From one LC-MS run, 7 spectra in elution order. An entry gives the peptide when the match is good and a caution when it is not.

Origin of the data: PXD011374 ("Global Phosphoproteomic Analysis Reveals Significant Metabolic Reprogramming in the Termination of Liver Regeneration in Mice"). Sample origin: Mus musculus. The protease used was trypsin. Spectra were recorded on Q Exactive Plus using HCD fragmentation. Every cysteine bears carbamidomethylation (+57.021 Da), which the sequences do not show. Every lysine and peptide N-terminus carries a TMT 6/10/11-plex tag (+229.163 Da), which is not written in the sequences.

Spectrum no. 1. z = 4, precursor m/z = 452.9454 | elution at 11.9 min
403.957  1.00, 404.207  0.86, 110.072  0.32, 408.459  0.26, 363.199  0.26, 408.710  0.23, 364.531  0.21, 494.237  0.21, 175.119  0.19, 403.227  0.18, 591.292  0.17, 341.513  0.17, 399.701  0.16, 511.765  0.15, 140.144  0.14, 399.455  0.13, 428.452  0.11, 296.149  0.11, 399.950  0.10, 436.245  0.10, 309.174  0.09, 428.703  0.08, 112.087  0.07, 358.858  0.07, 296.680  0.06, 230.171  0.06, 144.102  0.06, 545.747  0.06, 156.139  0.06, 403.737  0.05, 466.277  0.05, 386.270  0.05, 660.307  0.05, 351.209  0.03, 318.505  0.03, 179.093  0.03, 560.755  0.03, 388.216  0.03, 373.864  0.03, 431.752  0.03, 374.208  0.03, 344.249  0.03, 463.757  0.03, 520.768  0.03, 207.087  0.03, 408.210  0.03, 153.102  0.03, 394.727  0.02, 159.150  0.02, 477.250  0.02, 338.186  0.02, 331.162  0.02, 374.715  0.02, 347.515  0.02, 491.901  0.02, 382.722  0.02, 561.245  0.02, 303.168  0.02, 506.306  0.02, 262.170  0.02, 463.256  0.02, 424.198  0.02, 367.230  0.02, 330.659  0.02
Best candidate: RHS[+79.9663]HSHS[+79.9663]PMSTR (likely, 75%); else RHSHS[+79.9663]HS[+79.9663]PMSTR (unlikely, 25%)
Protein: Transformer-2 protein homolog beta (Tra2b, P62996) | Location: 93-104
Fragment annotation (top candidate):
* 110.072 = immonium H
* 112.087 = immonium R-NH3
* 175.119 = y1
* 230.171 = tag ion
* 262.170 = b2++
* 296.149 = y5++
* 296.680 = b3-H3PO4++
* 330.659 = y6-H3PO4++
* 363.199 = y3
* 386.270 = b1
* 428.452 = prec-H3PO4++++
* 428.703 = prec-H3PO4++++ M+1
* 477.250 = b6-H3PO4++
* 494.237 = y4
* 506.306 = b2-NH3
* 560.755 = b7-H3PO4++
* 591.292 = y5
* 660.307 = y6-H3PO4

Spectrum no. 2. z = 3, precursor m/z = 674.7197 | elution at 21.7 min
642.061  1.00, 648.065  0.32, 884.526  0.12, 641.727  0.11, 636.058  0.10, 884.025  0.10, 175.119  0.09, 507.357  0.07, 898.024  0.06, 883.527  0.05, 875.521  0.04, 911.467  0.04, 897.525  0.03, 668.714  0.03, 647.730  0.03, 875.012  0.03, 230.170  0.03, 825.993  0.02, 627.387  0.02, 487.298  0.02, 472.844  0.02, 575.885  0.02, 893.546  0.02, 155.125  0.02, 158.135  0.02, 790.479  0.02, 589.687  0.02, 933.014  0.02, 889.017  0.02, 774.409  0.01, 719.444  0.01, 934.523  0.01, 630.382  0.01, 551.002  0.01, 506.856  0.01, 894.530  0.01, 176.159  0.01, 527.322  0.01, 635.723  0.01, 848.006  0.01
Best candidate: KKS[+79.9663]HTGEAAAVR (confident, 99%)
Modified residues: phosphorylation on S3 | Backbone bonds with an ion: 5 of 11 | Protein: Bcl-2-like protein 13 (Bcl2l13, P59017) | Location: 385-396
Fragment annotation:
* 175.119 = y1
* 230.170 = tag ion
* 472.844 = b2++
* 487.298 = y5
* 507.357 = b3-H3PO4++
* 575.885 = b4-H3PO4++
* 642.061 = prec-H3PO4+++
* 668.714 = prec-H2O+++
* 719.444 = b7-H3PO4++
* 774.409 = y8
* 790.479 = b9-H3PO4++
* 825.993 = b10-H3PO4++
* 911.467 = y9

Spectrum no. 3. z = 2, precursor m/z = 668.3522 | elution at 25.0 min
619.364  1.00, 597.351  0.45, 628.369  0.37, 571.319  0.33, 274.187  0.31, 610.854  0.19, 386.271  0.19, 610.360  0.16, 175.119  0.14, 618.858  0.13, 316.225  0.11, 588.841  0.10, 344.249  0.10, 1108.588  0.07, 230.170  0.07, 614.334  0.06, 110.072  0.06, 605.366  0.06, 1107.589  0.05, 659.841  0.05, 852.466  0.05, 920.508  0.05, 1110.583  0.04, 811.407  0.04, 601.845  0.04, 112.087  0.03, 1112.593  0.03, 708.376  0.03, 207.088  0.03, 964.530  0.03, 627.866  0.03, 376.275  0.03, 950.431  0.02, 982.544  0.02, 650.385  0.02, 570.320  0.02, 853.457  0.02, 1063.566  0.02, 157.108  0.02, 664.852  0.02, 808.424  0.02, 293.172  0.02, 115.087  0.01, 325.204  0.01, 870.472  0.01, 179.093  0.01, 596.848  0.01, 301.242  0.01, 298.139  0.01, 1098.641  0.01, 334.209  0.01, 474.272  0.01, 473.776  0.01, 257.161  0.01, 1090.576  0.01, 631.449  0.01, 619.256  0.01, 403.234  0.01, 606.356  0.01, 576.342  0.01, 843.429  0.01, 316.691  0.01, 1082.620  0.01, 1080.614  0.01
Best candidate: RPTT[+79.9663]PAEVR (probable, 85%); else RPT[+79.9663]TPAEVR (unlikely, 15%)
Modified residues: phosphorylation on T4 | Backbone bonds with an ion: 5 of 8 | Protein: SH2 domain-containing adapter protein B (Shb, Q6PD21) | Location: 168-176
Fragment annotation (top candidate):
* 112.087 = immonium R-NH3
* 157.108 = y1-H2O
* 175.119 = y1
* 230.170 = tag ion
* 257.161 = y2-NH3
* 274.187 = y2
* 298.139 = int. PAE
* 334.209 = b4-H3PO4++
* 386.271 = b1
* 403.234 = y3
* 571.319 = y5
* 619.364 = prec-H3PO4++
* 659.841 = prec-NH3++
* 950.431 = y8

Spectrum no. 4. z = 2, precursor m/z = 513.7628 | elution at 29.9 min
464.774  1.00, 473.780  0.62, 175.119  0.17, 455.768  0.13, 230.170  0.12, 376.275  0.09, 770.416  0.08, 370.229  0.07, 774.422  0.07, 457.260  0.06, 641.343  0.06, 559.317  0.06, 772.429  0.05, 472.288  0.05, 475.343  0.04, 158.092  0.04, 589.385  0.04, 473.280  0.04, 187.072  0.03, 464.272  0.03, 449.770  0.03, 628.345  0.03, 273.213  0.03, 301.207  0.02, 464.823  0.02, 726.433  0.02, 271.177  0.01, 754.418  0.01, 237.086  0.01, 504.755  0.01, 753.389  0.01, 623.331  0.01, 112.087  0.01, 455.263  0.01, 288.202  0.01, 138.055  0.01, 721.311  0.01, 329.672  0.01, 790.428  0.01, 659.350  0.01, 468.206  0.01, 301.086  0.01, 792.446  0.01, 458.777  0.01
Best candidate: AS[+79.9663]SPSLR (confident, 99%)
Modified residues: phosphorylation on S2 | Backbone bonds with an ion: 5 of 6 | Protein: LIM domain and actin-binding protein 1 (Lima1, Q9ERG0) | Location: 605-611
Fragment annotation:
* 112.087 = immonium R-NH3
* 158.092 = y1-NH3
* 175.119 = y1
* 230.170 = tag ion
* 271.177 = y2-NH3
* 273.213 = a1
* 288.202 = y2
* 301.207 = b1
* 370.229 = b2-H3PO4
* 455.263 = y4-NH3
* 457.260 = b3-H3PO4
* 464.774 = prec-H3PO4++
* 468.206 = b2
* 472.288 = y4
* 504.755 = prec-H2O++
* 559.317 = y5
* 628.345 = y6-H3PO4
* 641.343 = b5-H3PO4
* 721.311 = b5-H2O

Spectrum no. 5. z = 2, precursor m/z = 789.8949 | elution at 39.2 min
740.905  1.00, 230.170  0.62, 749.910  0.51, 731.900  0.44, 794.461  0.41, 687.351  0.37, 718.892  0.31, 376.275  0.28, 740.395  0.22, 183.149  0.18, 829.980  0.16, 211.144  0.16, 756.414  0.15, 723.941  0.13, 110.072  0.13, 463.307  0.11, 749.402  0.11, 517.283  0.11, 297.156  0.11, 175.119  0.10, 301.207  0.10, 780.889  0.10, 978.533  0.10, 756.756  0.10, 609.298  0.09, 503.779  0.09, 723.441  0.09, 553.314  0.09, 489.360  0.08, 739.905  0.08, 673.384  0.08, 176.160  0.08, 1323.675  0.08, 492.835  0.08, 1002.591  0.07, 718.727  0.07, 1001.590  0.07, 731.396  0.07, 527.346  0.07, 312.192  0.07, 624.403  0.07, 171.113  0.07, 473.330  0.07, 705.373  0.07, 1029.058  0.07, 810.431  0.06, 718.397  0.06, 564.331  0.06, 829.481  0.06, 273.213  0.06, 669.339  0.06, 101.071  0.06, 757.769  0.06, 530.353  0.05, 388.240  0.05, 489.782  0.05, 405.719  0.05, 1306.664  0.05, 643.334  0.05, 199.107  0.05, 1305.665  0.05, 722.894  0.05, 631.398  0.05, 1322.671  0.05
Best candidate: ASETS[+79.9663]PSFSK (probable, 85%); else ASET[+79.9663]SPSFSK (unlikely, 10%)
Modified residues: phosphorylation on S5 | Backbone bonds with an ion: 6 of 9 | Protein: Ataxin-2 (Atxn2, O70305) | Location: 737-746
Fragment annotation (top candidate):
* 230.170 = tag ion
* 273.213 = a1
* 301.207 = b1
* 376.275 = y1
* 388.240 = b2
* 463.307 = y2
* 517.283 = b3
* 687.351 = b5-H3PO4
* 740.905 = prec-H3PO4++
* 780.889 = prec-H2O++
* 794.461 = y5

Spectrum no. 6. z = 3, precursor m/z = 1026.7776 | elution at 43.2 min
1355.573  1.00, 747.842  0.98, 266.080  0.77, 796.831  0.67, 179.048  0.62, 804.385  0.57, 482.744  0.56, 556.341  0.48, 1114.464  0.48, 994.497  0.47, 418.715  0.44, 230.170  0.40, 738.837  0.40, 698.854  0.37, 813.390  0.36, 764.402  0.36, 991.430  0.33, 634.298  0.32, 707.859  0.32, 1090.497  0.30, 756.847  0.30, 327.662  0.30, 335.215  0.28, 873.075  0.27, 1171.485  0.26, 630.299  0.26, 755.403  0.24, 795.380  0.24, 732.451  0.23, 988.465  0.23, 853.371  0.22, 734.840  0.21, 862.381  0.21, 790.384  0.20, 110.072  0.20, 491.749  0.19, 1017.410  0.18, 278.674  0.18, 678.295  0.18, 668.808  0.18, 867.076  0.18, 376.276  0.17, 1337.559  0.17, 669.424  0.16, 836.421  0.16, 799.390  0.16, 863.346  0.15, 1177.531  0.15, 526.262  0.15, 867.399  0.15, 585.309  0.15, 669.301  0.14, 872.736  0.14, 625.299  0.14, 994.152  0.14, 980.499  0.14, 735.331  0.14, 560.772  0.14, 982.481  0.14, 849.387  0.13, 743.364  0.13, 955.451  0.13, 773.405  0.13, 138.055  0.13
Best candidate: S[+79.9663]RTLS[+79.9663]QSSESGTLPSGPPGHTMEVSC (likely, 75%); else SRT[+79.9663]LS[+79.9663]QSSESGTLPSGPPGHTMEVSC (unlikely, 25%)
Protein: Protein NDRG2 (Ndrg2, Q9QYG0) | Location: 346-371
Fragment annotation (top candidate):
* 110.072 = immonium H
* 179.048 = y1
* 230.170 = tag ion
* 266.080 = y2
* 278.674 = b3-H3PO4++
* 327.662 = b3++
* 335.215 = b4-H3PO4++
* 418.715 = b5-H3PO4++
* 482.744 = b6-H3PO4++
* 526.262 = b7-H3PO4++
* 556.341 = b3-H3PO4
* 634.298 = b9-H3PO4++
* 669.424 = b4-H3PO4
* 678.295 = y13++
* 734.840 = y14++
* 756.847 = b12-H3PO4++
* 796.831 = b12-H2O++
* 813.390 = b13-H3PO4++
* 836.421 = b5-H3PO4
* 853.371 = b13-H2O++
* 862.381 = b13++
* 863.346 = y7
* 982.481 = b17-H3PO4++
* 1017.410 = y9
* 1114.464 = y10
* 1171.485 = y11
* 1337.559 = y13-H2O
* 1355.573 = y13

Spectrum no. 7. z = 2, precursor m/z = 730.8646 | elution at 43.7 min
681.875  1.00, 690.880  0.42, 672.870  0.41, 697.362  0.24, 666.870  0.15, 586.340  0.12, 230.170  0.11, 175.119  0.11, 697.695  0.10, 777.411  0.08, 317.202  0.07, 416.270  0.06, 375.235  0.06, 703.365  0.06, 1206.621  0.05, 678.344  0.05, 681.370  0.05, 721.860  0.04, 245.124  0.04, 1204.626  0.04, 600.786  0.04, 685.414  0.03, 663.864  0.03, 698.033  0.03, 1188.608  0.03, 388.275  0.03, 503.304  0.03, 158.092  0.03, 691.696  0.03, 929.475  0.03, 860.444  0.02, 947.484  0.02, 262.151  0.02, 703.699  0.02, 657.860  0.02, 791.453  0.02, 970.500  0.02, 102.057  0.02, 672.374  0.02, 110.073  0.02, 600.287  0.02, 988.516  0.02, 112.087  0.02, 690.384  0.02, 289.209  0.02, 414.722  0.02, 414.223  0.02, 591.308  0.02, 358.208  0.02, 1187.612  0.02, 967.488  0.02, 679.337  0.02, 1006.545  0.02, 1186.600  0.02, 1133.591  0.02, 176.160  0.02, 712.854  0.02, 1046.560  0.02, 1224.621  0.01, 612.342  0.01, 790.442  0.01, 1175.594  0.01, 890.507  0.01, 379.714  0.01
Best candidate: SVST[+79.9663]VSSELSR (confident, 98%)
Modified residues: phosphorylation on T4 | Backbone bonds with an ion: 9 of 10 | Protein: Lipid transferase CIDEB (Cideb, O70303) | Location: 15-25
Fragment annotation:
* 112.087 = immonium R-NH3
* 158.092 = y1-NH3
* 175.119 = y1
* 230.170 = tag ion
* 245.124 = y2-NH3
* 262.151 = y2
* 289.209 = a1
* 317.202 = b1
* 358.208 = y3-NH3
* 375.235 = y3
* 388.275 = a2
* 416.270 = b2
* 503.304 = b3
* 586.340 = b4-H3PO4
* 591.308 = y5
* 678.344 = y6
* 681.875 = prec-H3PO4++
* 685.414 = b5-H3PO4
* 721.860 = prec-H2O++
* 777.411 = y7
* 860.444 = y8-H3PO4
* 947.484 = y9-H3PO4
* 988.516 = b8-H3PO4